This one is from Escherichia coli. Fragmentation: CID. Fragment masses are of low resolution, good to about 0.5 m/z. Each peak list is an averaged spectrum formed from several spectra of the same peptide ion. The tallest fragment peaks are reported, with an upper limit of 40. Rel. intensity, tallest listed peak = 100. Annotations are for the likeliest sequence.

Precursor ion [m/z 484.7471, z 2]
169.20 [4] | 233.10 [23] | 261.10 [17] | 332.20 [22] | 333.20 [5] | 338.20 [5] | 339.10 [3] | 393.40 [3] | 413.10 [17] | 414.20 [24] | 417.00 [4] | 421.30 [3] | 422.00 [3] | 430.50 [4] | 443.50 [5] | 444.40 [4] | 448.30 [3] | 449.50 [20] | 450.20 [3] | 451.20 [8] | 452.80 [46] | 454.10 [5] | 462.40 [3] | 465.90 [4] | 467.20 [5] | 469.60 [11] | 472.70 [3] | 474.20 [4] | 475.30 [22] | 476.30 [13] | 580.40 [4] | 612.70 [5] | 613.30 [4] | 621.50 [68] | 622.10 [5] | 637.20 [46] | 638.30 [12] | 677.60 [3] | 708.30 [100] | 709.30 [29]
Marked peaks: y2 +YR = 338.20, y3 +L = 451.20, y4 +E = 580.40, y5 +G = 637.20, y6 +A = 708.30, b2 +M[Oxidation]I = 261.10, b3 +A = 332.20, b6-H2O = 613.30, a2 = 233.10, y5 iso1 = 638.30, y6 iso1 = 709.30
Putative peptide: M[Oxidation]IAGELYR (high)
Chemical formula: C42H69N11O13S
Intensity explained: 47%
Protein match: Maltose O-acetyltransferase (maa, P77791)
Taxon: Escherichia coli
Order not shown by the fragments: M1-I2, Y7-R8